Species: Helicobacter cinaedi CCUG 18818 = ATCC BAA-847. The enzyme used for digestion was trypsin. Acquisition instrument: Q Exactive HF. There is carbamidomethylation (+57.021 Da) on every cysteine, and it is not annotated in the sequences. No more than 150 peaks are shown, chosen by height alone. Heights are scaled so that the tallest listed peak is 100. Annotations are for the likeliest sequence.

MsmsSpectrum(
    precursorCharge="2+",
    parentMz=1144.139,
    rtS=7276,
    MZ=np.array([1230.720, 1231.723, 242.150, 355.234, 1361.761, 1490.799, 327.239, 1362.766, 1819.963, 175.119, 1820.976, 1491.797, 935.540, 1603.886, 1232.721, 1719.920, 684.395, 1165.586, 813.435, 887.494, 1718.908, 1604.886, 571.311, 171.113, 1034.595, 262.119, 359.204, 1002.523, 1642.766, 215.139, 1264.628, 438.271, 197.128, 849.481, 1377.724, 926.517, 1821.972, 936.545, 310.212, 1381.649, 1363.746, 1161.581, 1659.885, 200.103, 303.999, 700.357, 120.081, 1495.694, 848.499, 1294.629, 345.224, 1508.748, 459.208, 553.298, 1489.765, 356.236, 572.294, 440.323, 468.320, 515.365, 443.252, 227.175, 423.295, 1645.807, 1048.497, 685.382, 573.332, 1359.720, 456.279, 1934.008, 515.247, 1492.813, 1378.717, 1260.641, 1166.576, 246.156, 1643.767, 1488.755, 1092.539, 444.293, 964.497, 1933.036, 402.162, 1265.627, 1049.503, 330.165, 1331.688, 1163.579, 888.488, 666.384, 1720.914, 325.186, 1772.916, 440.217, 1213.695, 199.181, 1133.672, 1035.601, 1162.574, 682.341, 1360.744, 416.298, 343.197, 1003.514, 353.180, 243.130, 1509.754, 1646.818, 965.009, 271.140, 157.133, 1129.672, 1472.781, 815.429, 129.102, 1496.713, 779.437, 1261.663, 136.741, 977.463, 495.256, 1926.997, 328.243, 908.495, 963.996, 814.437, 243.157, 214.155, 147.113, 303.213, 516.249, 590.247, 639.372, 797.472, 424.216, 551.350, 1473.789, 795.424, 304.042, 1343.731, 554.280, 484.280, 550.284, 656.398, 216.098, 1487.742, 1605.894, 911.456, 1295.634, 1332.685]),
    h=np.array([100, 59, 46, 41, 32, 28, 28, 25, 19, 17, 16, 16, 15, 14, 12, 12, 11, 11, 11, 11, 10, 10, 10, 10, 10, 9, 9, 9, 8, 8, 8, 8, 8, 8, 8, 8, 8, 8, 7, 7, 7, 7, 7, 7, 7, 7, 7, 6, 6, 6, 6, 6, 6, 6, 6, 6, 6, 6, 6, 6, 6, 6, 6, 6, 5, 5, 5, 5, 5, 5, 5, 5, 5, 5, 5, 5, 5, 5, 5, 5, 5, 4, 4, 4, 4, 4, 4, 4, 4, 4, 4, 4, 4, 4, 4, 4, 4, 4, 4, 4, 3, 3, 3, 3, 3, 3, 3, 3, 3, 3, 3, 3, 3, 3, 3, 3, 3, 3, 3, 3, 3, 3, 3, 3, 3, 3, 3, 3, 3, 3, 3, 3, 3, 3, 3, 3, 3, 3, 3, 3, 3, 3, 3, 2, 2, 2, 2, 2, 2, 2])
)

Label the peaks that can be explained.
175.12 -> y1 +R; 303.21 -> y2 +K; 416.30 -> y3 +L; 515.37 -> y4 +V; 848.50 -> y7 +GFE; 1034.60 -> y9 +VS; 1133.67 -> y10 +V; 1230.72 -> y11 +P; 1361.76 -> y12 +M; 1490.80 -> y13 +E; 1603.89 -> y14 +L; 1718.91 -> y15 +D; 1819.96 -> y16 +T; 1933.04 -> y17 +I; 171.11 -> b2 +IG; 242.15 -> b3 +A; 355.23 -> b4 +I; 468.32 -> b5 +I; 684.40 -> b7 +TD; 797.47 -> b8 +L; 926.52 -> b9 +E; 1772.92 -> b17; 1213.70 -> y11-NH3; 1472.78 -> y13-H2O; 551.35 -> b6-H2O; 666.38 -> b7-H2O; 214.16 -> a3; 327.24 -> a4; 440.32 -> a5; 656.40 -> a7; 197.13 -> internal PV; 199.18 -> internal II-CO; 215.14 -> internal IT; 227.18 -> internal II; 330.17 -> internal ITD; 343.20 -> internal VVSG; 443.25 -> internal IITD; 459.21 -> internal TDLE; 120.08 -> imm F; 328.24 -> a4 isotope; 356.24 -> b4 isotope; 1035.60 -> y9 isotope; 1231.72 -> y11 isotope; 1232.72 -> y11 2nd isotope; 1362.77 -> y12 isotope; 1473.79 -> y13-H2O isotope; 1491.80 -> y13 isotope; 1604.89 -> y14 isotope; 1605.89 -> y14 2nd isotope; 1719.92 -> y15 isotope; 1720.91 -> y15 2nd isotope; 1820.98 -> y16 isotope; 1821.97 -> y16 2nd isotope

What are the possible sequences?
IGAIITDLEMPVVSGFEVLKR
Chance of being right: 99%
Next best: none in contention

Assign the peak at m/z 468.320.
The ion at m/z 468.320 is b5, corresponding to the first 5 residues (IGAII), charge 1+.

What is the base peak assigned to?
The peak at m/z 1230.720 is the ion y11, which here means the last 11 residues (PVVSGFEVLKR), charge 1+.

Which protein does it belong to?
CheW-like protein (HCCG_01318, A0ABN0BB96), residues 245 to 265; it is shared, with other genes numbering 1.